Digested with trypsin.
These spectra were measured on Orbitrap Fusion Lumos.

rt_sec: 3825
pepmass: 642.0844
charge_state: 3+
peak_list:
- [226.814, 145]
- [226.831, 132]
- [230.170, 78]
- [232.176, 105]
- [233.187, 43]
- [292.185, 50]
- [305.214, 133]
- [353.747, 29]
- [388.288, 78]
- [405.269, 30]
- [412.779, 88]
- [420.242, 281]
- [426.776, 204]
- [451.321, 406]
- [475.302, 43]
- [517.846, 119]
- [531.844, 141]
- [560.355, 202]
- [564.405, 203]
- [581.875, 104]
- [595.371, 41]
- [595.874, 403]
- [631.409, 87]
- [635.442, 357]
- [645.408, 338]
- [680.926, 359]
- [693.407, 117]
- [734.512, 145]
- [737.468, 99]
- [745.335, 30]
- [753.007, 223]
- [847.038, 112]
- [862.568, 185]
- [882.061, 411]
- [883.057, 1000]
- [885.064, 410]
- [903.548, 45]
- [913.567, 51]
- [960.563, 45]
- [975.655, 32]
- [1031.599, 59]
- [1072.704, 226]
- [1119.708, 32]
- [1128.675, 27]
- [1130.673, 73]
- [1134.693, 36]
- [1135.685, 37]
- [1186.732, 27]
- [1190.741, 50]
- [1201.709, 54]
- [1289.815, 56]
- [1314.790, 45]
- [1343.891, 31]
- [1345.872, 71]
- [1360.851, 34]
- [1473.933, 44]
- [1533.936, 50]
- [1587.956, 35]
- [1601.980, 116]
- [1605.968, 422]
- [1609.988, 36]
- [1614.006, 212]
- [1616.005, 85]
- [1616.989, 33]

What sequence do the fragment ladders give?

The precursor's neutral mass is 1923.231 Da, given m/z 642.0844 and charge 3+.

y ions, from the C-terminus, starting at water plus a proton (19.018):
y1 451.321: +432.303 = K(+304.21)
y2 564.405: +113.084 = L/I
y3 635.442: +71.037 = A
y4 734.512: +99.070 = V
y 862.568: +128.056 = a mass that would fit Q, or A + G
y 975.655: +113.087 = L/I
y 1072.704: +97.049 = P
From: last y ion; to: whole peptide (MH+); difference: 851.53 = a mass that would fit D + K(+304.21), after taking off the terminal +304.21

b series, N-terminal end first, starting from the mass of a proton (1.007):
b1 420.242: +419.235 = D with the terminal +304.21
b 1119.708: +699.466 = a gap, left open
b 1190.741: +71.033 = A
b 1289.815: +99.074 = V
b 1360.851: +71.036 = A
b 1473.933: +113.082 = L/I
The whole peptide (MH+ - H2O) lies 432.30 above the last b ion, matching K(+304.21)

The complement of y 1072.704 lies 432.30 from b 420.242: K(+304.21)
The complement of y 862.568 lies 57.03 from b 1119.708: G

The spectrum matches (tmtpro)-DK(tmtpro)PLGAVALK(tmtpro), whose calculated mass is 1923.234 Da. The masses do not tell L from I, so that choice is not read from the ladders.

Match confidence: 99%
Ion assignments:
305.214	cleaved tag
420.242	b1+
426.776	b2++
451.321	y1+
475.302	b3++
531.844	b4++
560.355	b5++
564.405	y2+
595.874	b6++
635.442	y3+
645.408	b7++
680.926	b8++
734.512	y4+
737.468	b9++
753.007	y9++
862.568	y6+
975.655	y7+
1072.704	y8+
1119.708	b5+
1190.741	b6+
1289.815	b7+
1360.851	b8+
1473.933	b9+